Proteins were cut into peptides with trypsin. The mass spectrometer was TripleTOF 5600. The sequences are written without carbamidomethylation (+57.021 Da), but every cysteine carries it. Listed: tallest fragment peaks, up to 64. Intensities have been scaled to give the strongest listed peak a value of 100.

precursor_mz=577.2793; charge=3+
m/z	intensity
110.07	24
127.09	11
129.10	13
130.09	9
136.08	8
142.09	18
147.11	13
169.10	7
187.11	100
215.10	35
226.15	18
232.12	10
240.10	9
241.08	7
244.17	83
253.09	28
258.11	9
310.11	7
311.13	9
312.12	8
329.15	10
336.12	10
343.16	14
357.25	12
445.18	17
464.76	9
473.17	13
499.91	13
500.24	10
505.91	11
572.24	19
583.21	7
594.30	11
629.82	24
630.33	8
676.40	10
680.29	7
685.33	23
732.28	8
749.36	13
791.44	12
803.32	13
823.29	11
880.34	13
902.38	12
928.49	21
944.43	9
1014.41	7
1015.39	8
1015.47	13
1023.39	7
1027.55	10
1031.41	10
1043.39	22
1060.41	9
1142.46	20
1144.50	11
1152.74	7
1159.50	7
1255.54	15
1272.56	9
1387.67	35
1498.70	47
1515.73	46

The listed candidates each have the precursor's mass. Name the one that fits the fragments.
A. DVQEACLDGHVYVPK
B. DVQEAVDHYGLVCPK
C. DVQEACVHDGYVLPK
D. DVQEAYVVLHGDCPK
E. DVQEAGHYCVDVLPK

DVQEACVHDGYVLPK, choice C. Matched ions (b and y): 9 for A, 8 for B, 13 for C, 8 for D and 11 for E.

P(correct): 0.99
Marked peaks:
110.07  imm H
129.10  y1-H2O
130.09  y1-NH3
136.08  imm Y
147.11  y1
187.11  a2
215.10  b2
226.15  y2-H2O
240.10  QE-H2O internal
244.17  y2
253.09  HD internal
258.11  QE internal
310.11  HDG internal
311.13  QEA-H2O internal
329.15  QEA internal
336.12  DGY internal
343.16  b3
357.25  y3
473.17  HDGY internal
505.91  y13(3+)
594.30  y10(2+)
629.82  y11(2+)
676.40  y6
685.33  y12-H2O(2+)
749.36  y13-H2O(2+)
791.44  y7
928.49  y8
1027.55  y9
1387.67  y12
1498.70  y13-NH3
1515.73  y13